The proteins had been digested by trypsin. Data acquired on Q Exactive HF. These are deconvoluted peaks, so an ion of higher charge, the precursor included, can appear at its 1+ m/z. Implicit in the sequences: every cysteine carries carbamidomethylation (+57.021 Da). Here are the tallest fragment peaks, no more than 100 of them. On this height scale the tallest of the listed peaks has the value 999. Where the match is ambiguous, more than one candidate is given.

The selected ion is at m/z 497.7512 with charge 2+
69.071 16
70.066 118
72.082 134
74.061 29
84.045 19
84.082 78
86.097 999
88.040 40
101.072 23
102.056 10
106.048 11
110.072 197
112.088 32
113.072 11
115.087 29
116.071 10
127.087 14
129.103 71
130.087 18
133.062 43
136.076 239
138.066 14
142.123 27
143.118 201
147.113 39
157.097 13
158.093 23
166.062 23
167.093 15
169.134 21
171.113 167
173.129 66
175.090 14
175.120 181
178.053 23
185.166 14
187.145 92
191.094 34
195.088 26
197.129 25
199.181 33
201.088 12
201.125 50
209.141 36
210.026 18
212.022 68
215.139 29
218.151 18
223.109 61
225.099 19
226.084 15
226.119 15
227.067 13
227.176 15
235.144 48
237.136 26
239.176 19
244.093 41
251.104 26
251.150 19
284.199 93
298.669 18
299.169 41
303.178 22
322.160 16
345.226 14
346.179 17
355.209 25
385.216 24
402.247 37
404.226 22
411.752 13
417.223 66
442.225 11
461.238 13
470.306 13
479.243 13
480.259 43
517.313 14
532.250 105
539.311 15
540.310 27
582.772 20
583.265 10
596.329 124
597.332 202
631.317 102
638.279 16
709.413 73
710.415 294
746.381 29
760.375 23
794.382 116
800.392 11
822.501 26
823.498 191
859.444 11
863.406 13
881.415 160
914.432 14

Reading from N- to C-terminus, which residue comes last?
R (arginine).

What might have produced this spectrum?
* ISYVDQNR (prob. 99%)

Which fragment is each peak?
y1 at 175.12; y3 at 417.22; y4 at 532.25; y5 at 631.32; y6 at 794.38; y7 at 881.42; b2 at 201.13; y1-NH3 at 158.09; y7-H2O at 863.41; b3-H2O at 346.18; a2 at 173.13; Imm-V at 72.08; Imm-Q-NH3 at 84.05; Imm-L/I at 86.10; Imm-D at 88.04; Imm-Q at 101.07; Imm-R-NH3 at 112.09; Imm-Y at 136.08

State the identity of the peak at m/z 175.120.
The ion observed at m/z 175.120 is y1. It represents the last residue (R), charge 1+.